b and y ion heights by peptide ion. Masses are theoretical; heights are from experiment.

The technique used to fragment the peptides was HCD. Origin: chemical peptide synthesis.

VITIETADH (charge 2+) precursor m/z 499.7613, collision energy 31
```
{156.08, 69} <y1>
{213.16, 38} <b2>
{271.10, 19} <y2>
{314.21, 12} <b3>
{342.14, 10} <y3>
{343.16, 1} <y6++>
{443.19, 22} <y4>
{572.23, 38} <y5>
{657.38, 3} <b6>
{685.32, 28} <y6>
{728.42, 4} <b7>
{786.36, 100} <y7>
{899.45, 6} <y8>
```

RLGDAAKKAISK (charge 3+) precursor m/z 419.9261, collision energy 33
```
{147.11, 28} <y1>
{234.14, 38} <y2>
{270.19, 2} <b2>
{273.68, 3} <y5++>
{327.21, 5} <b3>
{337.73, 7} <y6++>
{347.23, 10} <y3>
{373.25, 6} <y7++>
{408.77, 18} <y8++>
{418.27, 31} <y4>
{420.76, 15} <b8++>
{442.24, 100} <b4>
{456.27, 41} <b9++>
{494.79, 1} <y10++>
{512.82, 21} <b10++>
{513.28, 37} <b5>
{546.36, 33} <y5>
{551.33, 2} <y11++>
{556.33, 43} <b11++>
{584.32, 40} <b6>
{674.46, 12} <y6>
{712.41, 29} <b7>
{745.49, 3} <y7>
{840.51, 3} <b8>
{911.54, 1} <b9>
```

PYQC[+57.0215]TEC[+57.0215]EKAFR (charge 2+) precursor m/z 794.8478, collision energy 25
```
{175.12, 14} <y1>
{261.12, 33} <b2>
{322.19, 10} <y2>
{389.18, 43} <b3>
{393.22, 23} <y3>
{521.32, 16} <y4>
{549.21, 14} <b4>
{600.76, 5} <y9++>
{650.26, 6} <b5>
{650.36, 7} <y5>
{664.79, 100} <y10++>
{746.32, 83} <y11++>
{779.30, 10} <b6>
{810.39, 27} <y6>
{939.33, 3} <b7>
{939.44, 21} <y7>
{1040.48, 32} <y8>
{1068.38, 9} <b8>
{1196.47, 10} <b9>
{1200.51, 72} <y9>
{1267.51, 9} <b10>
{1328.57, 37} <y10>
{1414.58, 10} <b11>
{1491.64, 6} <y11>
```

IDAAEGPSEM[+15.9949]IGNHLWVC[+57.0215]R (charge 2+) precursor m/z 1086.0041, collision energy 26
```
{335.15, 67} <y2>
{434.22, 67} <y3>
{620.30, 67} <y4>
{733.38, 33} <y5>
{807.88, 33} <y13++>
{836.39, 100} <y14++>
{870.44, 33} <y6>
{971.95, 100} <y17++>
{1041.50, 67} <y8>
```